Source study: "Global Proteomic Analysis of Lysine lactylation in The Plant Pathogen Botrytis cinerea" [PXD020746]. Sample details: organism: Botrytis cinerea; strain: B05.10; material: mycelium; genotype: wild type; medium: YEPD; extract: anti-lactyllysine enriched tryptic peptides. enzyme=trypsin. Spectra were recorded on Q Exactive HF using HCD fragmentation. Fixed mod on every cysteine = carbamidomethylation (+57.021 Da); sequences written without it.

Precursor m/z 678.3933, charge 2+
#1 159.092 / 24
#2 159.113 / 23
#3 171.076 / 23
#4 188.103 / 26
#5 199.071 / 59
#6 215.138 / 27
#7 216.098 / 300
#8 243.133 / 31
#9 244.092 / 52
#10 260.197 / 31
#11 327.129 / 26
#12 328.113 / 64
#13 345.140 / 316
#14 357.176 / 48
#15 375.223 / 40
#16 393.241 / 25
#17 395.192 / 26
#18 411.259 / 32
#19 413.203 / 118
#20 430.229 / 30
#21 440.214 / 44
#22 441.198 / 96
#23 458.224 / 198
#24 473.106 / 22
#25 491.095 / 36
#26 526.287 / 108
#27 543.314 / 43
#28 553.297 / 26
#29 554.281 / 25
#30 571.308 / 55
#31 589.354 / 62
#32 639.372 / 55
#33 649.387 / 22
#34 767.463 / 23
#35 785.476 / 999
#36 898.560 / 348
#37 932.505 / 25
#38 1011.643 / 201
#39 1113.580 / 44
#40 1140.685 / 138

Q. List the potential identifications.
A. TNELLPVK[hydroxyisobutyryl]DLK
Estimated probability: 0.90
Next best: none close

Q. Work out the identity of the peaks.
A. y6 785.476 | y7 898.560 | b3 345.140 | b2 216.098 | y8 1011.643 | b4 458.224 | y9 1140.685 | internal PVK[hydroxyisobutyryl]D 526.287 | b4-NH3 441.198 | b3-NH3 328.113 | y4 589.354 | b2-NH3 199.071 | internal PVK[hydroxyisobutyryl]DL 639.372 | b5 571.308 | internal NE 244.092 | internal NEL 357.176 | b4-H2O 440.214 | a5 543.314 | y3 375.223 | internal PVK[hydroxyisobutyryl] 411.259 | internal EL 243.133 | y2 260.197 | a4 430.229 | internal EL-CO 215.138 | b3-H2O 327.129 | b5-H2O 553.297 | a2 188.103 | y6(2+) 393.241 | b5-NH3 554.281 | y6-H2O 767.463

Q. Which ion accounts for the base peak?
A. m/z 785.476 = y6; the last 6 residues (PVKDLK), charge 1+.